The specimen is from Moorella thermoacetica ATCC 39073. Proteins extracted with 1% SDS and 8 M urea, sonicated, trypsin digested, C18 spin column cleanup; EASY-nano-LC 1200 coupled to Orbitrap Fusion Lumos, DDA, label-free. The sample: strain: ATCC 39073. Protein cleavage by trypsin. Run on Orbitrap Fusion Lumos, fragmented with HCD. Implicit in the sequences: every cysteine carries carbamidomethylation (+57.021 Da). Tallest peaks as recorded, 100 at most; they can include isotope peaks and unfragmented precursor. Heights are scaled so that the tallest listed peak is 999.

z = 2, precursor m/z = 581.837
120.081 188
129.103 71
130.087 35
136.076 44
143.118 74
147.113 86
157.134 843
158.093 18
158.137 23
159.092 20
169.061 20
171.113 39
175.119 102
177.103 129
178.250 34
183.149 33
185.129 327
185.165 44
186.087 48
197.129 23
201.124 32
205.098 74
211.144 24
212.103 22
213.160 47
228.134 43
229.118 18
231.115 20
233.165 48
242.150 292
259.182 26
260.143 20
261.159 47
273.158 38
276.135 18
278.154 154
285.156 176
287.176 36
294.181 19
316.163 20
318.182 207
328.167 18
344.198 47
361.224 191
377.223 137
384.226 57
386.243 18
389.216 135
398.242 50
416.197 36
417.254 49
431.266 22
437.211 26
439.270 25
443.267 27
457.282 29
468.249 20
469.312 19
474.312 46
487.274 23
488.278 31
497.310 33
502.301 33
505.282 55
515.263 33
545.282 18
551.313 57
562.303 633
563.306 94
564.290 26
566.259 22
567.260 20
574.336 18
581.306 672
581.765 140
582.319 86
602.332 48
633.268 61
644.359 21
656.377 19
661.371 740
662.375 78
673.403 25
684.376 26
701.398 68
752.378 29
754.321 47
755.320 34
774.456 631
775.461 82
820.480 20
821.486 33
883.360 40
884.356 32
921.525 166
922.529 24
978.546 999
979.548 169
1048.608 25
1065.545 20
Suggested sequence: ALGFLVGQVMK (99%)
Modified residues: none
Calculated mass: 1161.6580 Da
Share of listed intensity explained: 74%
Measured neutral mass: 1161.659 Da
Residues whose order the peaks leave open: A1-L2
Matched peaks:
120.08,imm. F
129.10,y1-H2O
130.09,y1-NH3
143.12,int LG-CO
147.11,y1
157.13,a2
158.09,int GQ-CO
158.14,a2 isotope
171.11,int LG
177.10,int GF-CO
185.13,b2
185.17,int LV-CO
186.09,int GQ
205.10,int GF
213.16,int LV
228.13,int QV
231.12,int VM
233.17,int FL-CO
242.15,b3
260.14,y2-H2O
261.16,int FL
278.15,y2
285.16,int VGQ
318.18,int LGF
361.22,a4
377.22,y3
384.23,int VGQV
389.22,b4
398.24,int LVGQ
416.20,int GQVM
431.27,int LGFL
487.27,y4-H2O
502.30,b5
505.28,y4
562.30,y5
563.31,y5 isotope
661.37,y6
662.38,y6 isotope
774.46,y7
775.46,y7 isotope
921.53,y8
922.53,y8 isotope
978.55,y9
979.55,y9 isotope